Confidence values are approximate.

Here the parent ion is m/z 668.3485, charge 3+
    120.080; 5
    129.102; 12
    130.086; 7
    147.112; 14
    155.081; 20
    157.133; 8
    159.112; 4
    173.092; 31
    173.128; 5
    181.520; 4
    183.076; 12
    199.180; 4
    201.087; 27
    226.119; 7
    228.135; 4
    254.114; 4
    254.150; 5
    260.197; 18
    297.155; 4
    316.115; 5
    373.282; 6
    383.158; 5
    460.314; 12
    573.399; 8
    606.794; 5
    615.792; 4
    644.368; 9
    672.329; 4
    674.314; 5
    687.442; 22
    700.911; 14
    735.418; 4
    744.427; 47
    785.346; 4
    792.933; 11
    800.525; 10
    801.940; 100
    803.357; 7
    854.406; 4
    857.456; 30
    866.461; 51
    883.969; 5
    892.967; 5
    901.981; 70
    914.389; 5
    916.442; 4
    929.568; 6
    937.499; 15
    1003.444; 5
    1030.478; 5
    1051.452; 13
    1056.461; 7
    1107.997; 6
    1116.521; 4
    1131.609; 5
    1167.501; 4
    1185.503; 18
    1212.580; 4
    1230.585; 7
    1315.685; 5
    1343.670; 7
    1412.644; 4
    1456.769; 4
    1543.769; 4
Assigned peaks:
y1-H2O	129.10
y1-NH3	130.09
y1	147.11
a2	173.09
b2-H2O	183.08
b2	201.09
LN internal	228.14
b3-H2O	254.11
y2	260.20
AED internal	316.12
y3	373.28
b4-H2O	383.16
y4	460.31
y5	573.40
y11++	644.37
y6	687.44
y12++	700.91
y13-H2O++	735.42
y13++	744.43
y14-H2O++	792.93
y7	800.53
y14++	801.94
b8-H2O	854.41
y15-H2O++	857.46
y15++	866.46
y16-H2O++	892.97
y16++	901.98
y8	929.57
y17++	937.50
b10-H2O	1056.46
b11-H2O	1185.50
b13-H2O	1412.64
Interpretation: EAAEDSLRSDELNLSILK (very high)
PTMs: none; Matched intensity: 77%; Protein: Fructokinase-like 1 (KIW84_076637, A0A9D5A3R4); Protein positions: 216-233; Organism: Pisum sativum; Residues the ladder does not order: R8-D10

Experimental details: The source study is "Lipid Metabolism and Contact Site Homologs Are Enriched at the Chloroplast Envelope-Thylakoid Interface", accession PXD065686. This one is from Lathyrus oleraceus. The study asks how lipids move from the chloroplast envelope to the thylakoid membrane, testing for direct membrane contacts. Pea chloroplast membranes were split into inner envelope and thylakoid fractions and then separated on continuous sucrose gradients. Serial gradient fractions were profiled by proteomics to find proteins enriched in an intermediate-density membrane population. Sample details: material: chloroplast membrane fraction; extract: sucrose gradient membrane fraction, in-gel tryptic digest. Proteolytic enzyme: trypsin. The instrument was Orbitrap Eclipse.